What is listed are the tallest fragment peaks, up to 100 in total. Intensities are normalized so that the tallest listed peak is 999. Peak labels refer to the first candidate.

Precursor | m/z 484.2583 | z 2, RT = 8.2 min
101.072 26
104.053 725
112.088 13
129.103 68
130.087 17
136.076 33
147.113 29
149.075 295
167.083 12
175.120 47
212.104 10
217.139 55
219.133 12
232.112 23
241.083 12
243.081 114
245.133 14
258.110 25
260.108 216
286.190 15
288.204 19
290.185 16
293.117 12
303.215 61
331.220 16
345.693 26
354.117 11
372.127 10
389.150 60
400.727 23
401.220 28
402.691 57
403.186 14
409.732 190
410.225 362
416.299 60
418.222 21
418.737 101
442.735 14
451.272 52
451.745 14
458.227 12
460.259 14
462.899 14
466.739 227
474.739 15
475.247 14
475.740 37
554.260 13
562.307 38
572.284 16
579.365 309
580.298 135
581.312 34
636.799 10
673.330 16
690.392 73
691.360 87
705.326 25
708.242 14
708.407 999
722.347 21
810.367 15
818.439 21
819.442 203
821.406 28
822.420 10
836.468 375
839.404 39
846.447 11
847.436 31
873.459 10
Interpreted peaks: 101.07 = immonium Q, 104.05 = immonium M, 112.09 = immonium R-NH3, 129.10 = y1-H2O, 130.09 = y1-NH3, 136.08 = immonium Y, 147.11 = y1, 232.11 = a2, 243.08 = b2-NH3, 258.11 = QE internal, 260.11 = b2, 286.19 = y2-NH3, 290.19 = y4^2+, 293.12 = EY internal, 303.22 = y2, 372.13 = b3-NH3, 389.15 = b3, 402.69 = b6-NH3^2+, 409.73 = y6-H2O^2+, 410.23 = y6-NH3^2+, 416.30 = y3, 418.74 = y6^2+, 475.25 = p-H2O^2+, 475.74 = p-NH3^2+, 579.37 = y4, 690.39 = y5-H2O, 708.41 = y5, 819.44 = y6-NH3, 821.41 = b6, 836.47 = y6
Suggested sequence: MQEYIRK
Confidence in the match: confident
Next best: none
Modifications: none
Theoretical neutral mass: 966.4957 Da
Mass error: +6.6 ppm
Backbone bonds with an ion: 6 of 6
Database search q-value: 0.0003
From protein: Sporulation transcriptional regulator SpoIIID (DEACI_0347, A0A8S0X326)
Protein's organism: Acididesulfobacillus acetoxydans
Stretches of unproven order: none

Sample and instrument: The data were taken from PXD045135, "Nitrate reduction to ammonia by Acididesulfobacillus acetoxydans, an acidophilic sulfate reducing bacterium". The sample is from Acididesulfobacillus acetoxydans. Proteolytic enzyme: trypsin. Fragmentation: HCD; instrument: Orbitrap Exploris 480.